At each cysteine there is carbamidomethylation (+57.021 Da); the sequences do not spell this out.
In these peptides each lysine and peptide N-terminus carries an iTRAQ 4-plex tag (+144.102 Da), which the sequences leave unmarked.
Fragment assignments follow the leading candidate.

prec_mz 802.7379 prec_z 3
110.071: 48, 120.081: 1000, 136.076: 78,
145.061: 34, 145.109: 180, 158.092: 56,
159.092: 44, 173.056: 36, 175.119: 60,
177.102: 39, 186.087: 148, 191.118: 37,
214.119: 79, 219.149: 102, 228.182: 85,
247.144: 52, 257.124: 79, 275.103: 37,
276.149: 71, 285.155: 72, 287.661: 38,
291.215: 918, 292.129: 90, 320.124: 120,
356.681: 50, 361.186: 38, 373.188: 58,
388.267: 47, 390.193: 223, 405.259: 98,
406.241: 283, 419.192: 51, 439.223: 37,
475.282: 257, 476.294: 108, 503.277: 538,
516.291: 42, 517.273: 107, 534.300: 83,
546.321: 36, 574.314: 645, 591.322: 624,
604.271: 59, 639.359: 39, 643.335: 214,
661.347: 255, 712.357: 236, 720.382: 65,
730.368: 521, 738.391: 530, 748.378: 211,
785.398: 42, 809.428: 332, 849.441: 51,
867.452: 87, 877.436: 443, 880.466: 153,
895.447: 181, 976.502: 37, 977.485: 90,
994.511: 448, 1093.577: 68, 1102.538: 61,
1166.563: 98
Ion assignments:
291.215 y1 +K
406.241 y2 +D
534.300 y3 +Q
591.322 y4 +G
738.391 y5 +F
809.428 y6 +A
880.466 y7 +A
1093.577 y9 +VN
276.149 b1 +M
390.193 b2 +N
503.277 b3 +L
574.314 b4 +A
661.347 b5 +S
748.378 b6 +S
895.447 b7 +F
994.511 b8 +V
1166.563 b10 +N(+0.98)G
516.291 y3-H2O
517.273 y3-NH3
720.382 y5-H2O
361.186 y5-NH3 2+
643.335 b5-H2O
730.368 b6-H2O
877.436 b7-H2O
976.502 b8-H2O
977.485 b8-NH3
475.282 a3
546.321 a4
867.452 a7
145.061 int N(+0.98)G-CO
158.092 int NA-CO
173.056 int N(+0.98)G
186.087 int NA
214.119 int VN
219.149 int FV-CO
247.144 int FV
257.124 int NAA
285.155 int VNA
320.124 int N(+0.98)GF
419.192 int FVN(+0.98)G
120.081 immonium F
145.109 cleaved tag
Leading candidate: MNLASSFVN(+0.98)GFVNAAFGQDK
Est. probability: 0.98
PTMs: deamidation on N9
Chemical formula: C102[13C]6H164N26[15N]2O32S
Backbone bonds with an ion: 17 of 19
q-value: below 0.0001
Protein match: 26S proteasome non-ATPase regulatory subunit 2 (Psmd2, Q8VDM4)
Residues: 370-389
Species: Mus musculus
Order not fixed by the main ion series: N9-G10, V12-N13

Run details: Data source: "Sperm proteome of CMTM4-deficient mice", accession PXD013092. The sample analysed here came from Mus musculus. The protein sample was treated with trypsin for digestion. The spectra were recorded on Q Exactive.